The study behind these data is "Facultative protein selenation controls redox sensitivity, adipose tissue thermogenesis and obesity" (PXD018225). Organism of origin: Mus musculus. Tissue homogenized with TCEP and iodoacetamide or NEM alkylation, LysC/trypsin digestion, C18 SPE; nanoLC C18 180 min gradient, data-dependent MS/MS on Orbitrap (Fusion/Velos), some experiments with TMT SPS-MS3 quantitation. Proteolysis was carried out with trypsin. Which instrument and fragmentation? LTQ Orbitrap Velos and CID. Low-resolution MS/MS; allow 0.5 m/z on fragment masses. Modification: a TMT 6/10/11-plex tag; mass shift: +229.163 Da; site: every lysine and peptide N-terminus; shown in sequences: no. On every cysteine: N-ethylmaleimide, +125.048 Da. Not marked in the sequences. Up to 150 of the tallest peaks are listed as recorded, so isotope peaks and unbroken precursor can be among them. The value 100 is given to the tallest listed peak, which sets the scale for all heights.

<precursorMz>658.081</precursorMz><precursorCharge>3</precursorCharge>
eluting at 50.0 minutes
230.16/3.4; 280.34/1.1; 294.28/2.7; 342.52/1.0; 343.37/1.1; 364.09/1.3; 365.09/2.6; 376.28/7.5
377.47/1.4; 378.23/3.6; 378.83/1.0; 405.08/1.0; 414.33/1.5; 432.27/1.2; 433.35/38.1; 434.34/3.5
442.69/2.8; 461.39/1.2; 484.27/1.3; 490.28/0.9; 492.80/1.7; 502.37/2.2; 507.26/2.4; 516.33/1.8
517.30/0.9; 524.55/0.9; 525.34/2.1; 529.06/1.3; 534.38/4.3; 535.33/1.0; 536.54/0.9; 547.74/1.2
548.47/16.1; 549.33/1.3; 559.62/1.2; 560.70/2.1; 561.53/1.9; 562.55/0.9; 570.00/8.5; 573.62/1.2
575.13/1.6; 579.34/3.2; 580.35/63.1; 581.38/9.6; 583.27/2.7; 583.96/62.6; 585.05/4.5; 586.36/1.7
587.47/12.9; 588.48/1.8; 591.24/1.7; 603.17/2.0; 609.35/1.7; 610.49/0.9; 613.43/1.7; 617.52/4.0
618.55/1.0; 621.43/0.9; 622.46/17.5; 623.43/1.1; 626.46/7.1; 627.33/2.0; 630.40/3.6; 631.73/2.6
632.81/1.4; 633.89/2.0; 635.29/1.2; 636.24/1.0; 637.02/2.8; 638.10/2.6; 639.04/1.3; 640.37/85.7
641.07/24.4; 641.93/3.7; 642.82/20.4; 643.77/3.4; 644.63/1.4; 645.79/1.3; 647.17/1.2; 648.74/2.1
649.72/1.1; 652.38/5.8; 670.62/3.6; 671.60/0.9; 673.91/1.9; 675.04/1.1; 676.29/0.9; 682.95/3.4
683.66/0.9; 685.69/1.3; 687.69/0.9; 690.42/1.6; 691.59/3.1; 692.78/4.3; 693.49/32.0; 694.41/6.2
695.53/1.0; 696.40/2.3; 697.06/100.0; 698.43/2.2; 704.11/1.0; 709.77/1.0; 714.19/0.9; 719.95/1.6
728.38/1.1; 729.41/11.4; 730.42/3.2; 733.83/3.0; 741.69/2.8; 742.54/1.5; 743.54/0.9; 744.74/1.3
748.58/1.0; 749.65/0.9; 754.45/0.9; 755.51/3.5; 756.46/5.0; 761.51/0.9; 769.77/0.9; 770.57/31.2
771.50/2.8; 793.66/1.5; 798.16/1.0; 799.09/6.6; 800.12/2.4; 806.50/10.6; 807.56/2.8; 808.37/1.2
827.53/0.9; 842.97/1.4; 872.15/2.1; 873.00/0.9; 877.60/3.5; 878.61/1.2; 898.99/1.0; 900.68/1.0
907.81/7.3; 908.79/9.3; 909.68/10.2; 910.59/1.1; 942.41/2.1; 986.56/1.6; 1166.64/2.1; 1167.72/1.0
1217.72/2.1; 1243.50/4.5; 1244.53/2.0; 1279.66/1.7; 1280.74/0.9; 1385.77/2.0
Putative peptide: KPAPS[Formyl]QALLFGK, probability 90%
Molecular formula: C84[13C]12H157N18[15N]3O22 | Calculated monoisotopic mass: 1971.2126 Da | Matched intensity: 61% | Cleavages seen: 8 of 11 | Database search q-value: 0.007 | Residues the ladder does not order: P2-A3, P4-Q6
Assigned peaks: [(697.06, "b9++"), (640.37, "b8++"), (580.35, "y3+"), (583.96, "b7++"), (433.35, "y2+"), (693.49, "y4+"), (770.57, "b10++"), (548.47, "b6++"), (587.47, "b1+"), (806.50, "y5+"), (581.38, "y3+ 13C"), (376.28, "y1+"), (799.09, "b11++"), (694.41, "y4+ 13C"), (434.34, "y2+ 13C"), (877.60, "y6+"), (755.51, "b3+"), (807.56, "y5+ 13C"), (294.28, "b1++"), (1217.72, "y9+"), (1166.64, "b7+"), (588.48, "b1+ 13C"), (377.47, "y1+ 13C"), (878.61, "y6+ 13C"), (1167.72, "b7+ 13C")]